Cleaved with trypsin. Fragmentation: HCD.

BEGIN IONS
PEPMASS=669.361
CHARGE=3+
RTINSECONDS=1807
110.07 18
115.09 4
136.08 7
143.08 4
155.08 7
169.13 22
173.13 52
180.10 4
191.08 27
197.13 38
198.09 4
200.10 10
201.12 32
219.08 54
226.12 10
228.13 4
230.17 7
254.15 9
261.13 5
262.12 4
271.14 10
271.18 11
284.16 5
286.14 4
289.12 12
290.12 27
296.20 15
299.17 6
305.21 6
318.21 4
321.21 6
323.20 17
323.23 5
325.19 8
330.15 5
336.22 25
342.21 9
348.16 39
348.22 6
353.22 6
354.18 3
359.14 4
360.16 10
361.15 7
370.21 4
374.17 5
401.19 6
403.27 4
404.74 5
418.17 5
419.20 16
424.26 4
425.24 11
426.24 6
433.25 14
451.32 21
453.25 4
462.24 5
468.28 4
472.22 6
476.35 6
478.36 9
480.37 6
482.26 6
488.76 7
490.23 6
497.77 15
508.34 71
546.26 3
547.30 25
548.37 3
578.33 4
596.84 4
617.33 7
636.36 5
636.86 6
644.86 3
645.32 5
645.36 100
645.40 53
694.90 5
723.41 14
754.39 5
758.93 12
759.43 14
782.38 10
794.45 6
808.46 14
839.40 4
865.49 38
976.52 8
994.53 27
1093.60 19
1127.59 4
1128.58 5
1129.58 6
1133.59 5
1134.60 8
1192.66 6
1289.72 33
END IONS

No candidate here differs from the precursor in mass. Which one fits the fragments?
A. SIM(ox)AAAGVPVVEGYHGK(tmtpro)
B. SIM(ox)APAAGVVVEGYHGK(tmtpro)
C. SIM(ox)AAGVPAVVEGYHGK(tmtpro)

SIM(ox)AAAGVPVVEGYHGK(tmtpro), labeled A.

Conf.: 0.99
Ion assignments: 645.36: y9++, 508.34: y2, 219.08: M(ox)A internal, 645.40: y3, 173.13: a2, 348.16: b3, 865.49: y5, 197.13: VP internal, 1289.72: y9, 201.12: b2, 290.12: M(ox)AA internal, 994.53: y6, 191.08: M(ox)A-CO internal, 547.30: y7++, 169.13: VP-CO internal, 451.32: y1, 1093.60: y7, 110.07: imm H, 323.20: y3++, 419.20: b4, 497.77: y6++, 296.20: VPV internal, 759.43: y12++ M+1, 723.41: y11++, 808.46: y4, 433.25: y5++, 758.93: y12++, 425.24: PVVE internal, 271.14: AAAG internal, 200.10: AAG internal, 254.15: GVP internal, 325.19: AGVP internal, 976.52: y6-H2O, 361.15: M(ox)AAA internal, 136.08: imm Y, 488.76: y6-H2O++, 794.45: y13++, 1192.66: y8, 482.26: PVVEG internal, 401.19: b4-H2O, 472.22: b5-H2O, 490.23: b5, 299.17: AAGV internal, 305.21: tag ion, 353.22: GVPV internal, 636.86: y9-H2O++ M+1, 426.24: b5-CH4SO, 284.16: b3-CH4SO, 636.36: y9-H2O++, 330.15: b3-H2O, 404.74: y4++, 261.13: IM(ox) internal, 645.32: PVVEGY internal, 462.24: a5, 694.90: y10++, 596.84: y8++, 115.09: AA-CO internal, 228.13: AGV internal, 143.08: AA internal, 286.14: VEG internal